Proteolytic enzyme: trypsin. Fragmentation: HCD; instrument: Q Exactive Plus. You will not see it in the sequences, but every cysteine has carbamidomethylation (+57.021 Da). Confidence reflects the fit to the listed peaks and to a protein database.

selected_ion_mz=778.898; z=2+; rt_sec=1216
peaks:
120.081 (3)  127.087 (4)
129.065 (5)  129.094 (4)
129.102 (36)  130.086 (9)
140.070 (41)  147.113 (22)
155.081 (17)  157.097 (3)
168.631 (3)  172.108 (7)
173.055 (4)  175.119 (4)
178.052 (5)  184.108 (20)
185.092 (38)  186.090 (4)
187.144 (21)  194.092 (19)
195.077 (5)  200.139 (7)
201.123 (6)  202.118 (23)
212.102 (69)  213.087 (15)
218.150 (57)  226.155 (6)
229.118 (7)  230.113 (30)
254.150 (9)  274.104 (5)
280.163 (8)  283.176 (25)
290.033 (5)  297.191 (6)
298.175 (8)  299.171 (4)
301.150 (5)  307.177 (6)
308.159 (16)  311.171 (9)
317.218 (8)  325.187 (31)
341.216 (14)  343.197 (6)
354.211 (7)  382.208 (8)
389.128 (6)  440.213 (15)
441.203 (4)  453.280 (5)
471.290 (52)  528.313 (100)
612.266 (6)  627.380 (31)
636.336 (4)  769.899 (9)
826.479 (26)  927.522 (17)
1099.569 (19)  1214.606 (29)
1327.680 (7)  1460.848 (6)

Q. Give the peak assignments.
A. 127.087 int. GP-CO; 129.102 y1-H2O; 130.086 y1-NH3; 147.113 y1; 155.081 int. GP; 157.097 int. VG; 173.055 int. DG; 200.139 y2-H2O; 201.123 y2-NH3; 202.118 a2; 212.102 b2-H2O; 213.087 b2-NH3; 218.150 y2; 229.118 int. ID; 230.113 b2; 254.150 int. VGP; 274.104 int. GDT; 299.171 int. AQV; 301.150 int. TAQ; 311.171 int. VGPG; 317.218 y3; 325.187 b3-H2O; 343.197 b3; 382.208 int. QVGP; 389.128 int. DGDT; 440.213 b4-H2O; 441.203 b4-NH3; 471.290 y5; 528.313 y6; 612.266 b6-H2O; 627.380 y7; 769.899 p-H2O++; 826.479 y9; 927.522 y10; 1099.569 y12; 1214.606 y13; 1327.680 y14

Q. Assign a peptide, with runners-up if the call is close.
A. QTIDGDTAQVGPGVAK
Estimated probability: 99%

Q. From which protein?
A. Protein FixA (F7D13_07615, A0ABX6EHK0, Methylocystis rosea), residues 123 to 138; the same sequence is also encoded elsewhere (other genes: 1).

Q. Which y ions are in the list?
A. y1, y2, y3, y5, y6, y7, y9, y10, y12, y13 and y14.

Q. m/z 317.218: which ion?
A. Peak at m/z 317.218, assigned y3: the last 3 residues (VAK), charge 1+.

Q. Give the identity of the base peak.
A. The peak at m/z 528.313 is the ion y6, which here means the last 6 residues (GPGVAK), charge 1+.